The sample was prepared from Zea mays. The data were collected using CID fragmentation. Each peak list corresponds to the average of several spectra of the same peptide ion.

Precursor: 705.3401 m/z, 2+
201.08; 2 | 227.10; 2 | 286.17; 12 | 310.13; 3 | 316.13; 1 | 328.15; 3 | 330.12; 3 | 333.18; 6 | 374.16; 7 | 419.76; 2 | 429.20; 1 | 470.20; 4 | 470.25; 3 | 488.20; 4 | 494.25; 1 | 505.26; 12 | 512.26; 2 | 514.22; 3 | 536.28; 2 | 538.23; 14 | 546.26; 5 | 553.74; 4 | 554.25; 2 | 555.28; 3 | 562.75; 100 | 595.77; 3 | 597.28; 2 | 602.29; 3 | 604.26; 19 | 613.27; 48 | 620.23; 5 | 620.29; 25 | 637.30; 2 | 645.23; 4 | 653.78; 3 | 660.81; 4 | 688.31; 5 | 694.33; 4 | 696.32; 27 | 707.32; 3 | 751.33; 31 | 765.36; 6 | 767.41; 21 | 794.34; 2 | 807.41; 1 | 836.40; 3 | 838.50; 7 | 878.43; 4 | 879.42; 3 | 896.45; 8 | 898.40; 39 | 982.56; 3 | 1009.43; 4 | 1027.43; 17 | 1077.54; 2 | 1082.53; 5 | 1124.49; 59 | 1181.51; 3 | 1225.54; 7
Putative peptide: ALTPEFMDTAASR
ID confidence: almost certain
Close rivals: -
Modifications: none
Calculated mass: 1408.6657 Da
Explained intensity: 77%
Backbone bonds with an ion: 8 of 12
Stretches of unproven order: A1-L2, T9-A10, A11-R13
Fragment ions: 227.10 is PE internal, 286.17 is b3, 310.13 is TPE-H2O internal, 328.15 is TPE internal, 333.18 is y3, 374.16 is PEF internal, 494.25 is b5-H2O, 505.26 is y5, 512.26 is b5, 514.22 is y9^2, 553.74 is y10-H2O^2, 554.25 is y10-H2O^2 13C, 562.75 is y10^2, 602.29 is y6-H2O, 604.26 is y11-H2O^2, 613.27 is y11^2, 620.23 is PEFMD internal, 620.29 is y6, 660.81 is y12-H2O^2, 696.32 is precursor-H2O^2, 751.33 is y7, 898.40 is y8, 1009.43 is y9-H2O, 1027.43 is y9, 1124.49 is y10, 1225.54 is y11